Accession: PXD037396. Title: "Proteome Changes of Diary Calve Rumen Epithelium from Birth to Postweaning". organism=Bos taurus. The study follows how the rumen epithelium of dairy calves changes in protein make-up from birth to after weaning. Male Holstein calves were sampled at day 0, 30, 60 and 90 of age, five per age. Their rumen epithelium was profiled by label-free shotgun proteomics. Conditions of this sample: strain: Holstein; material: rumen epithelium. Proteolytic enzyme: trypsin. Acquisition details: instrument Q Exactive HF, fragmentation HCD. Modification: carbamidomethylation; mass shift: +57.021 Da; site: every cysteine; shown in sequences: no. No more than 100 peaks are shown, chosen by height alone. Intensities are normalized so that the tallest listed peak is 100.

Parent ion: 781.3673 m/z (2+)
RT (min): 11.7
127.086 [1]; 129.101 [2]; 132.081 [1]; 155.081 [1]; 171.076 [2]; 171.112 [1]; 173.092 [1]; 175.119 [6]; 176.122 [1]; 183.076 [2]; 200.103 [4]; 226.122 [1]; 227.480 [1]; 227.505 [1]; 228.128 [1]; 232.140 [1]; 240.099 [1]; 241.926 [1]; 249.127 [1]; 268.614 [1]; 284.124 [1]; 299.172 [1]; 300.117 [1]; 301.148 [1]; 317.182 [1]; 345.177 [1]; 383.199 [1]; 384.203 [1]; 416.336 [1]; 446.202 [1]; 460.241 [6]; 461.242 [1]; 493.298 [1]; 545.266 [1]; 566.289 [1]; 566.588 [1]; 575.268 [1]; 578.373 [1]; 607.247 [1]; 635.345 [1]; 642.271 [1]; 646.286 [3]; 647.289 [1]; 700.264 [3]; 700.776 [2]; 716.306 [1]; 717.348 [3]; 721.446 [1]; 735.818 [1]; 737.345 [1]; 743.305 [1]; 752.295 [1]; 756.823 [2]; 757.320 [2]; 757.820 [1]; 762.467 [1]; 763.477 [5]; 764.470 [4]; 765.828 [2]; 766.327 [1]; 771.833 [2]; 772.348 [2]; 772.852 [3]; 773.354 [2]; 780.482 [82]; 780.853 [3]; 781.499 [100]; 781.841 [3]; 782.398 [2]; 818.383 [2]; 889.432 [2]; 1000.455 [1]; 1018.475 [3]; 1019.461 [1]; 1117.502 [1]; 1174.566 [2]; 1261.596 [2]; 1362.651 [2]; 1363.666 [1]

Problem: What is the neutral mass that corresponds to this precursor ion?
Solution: 1560.720 Da, the result of (m/z minus 1.00728) times 2.

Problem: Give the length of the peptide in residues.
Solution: Residues: 16.

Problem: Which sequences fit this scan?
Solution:
  AQTSGVEATAADPSEK	high

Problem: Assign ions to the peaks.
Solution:
460.241: y4+
575.268: y5+
717.348: y7+
818.383: y8+
889.432: y9+
1018.475: y10+
1174.566: y12+
1261.596: y13+
1362.651: y14+
200.103: b2+
301.148: b3+
129.101: y1-H2O+
345.177: y3-H2O+
1000.455: y10-H2O+
737.345: y15-NH3++
183.076: b2-NH3+
284.124: b3-NH3+
772.852: prec-NH3++
461.242: y4+ M+1
773.354: prec-NH3++ M+1

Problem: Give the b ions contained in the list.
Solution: b2 and b3.

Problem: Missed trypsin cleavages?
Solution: There are none.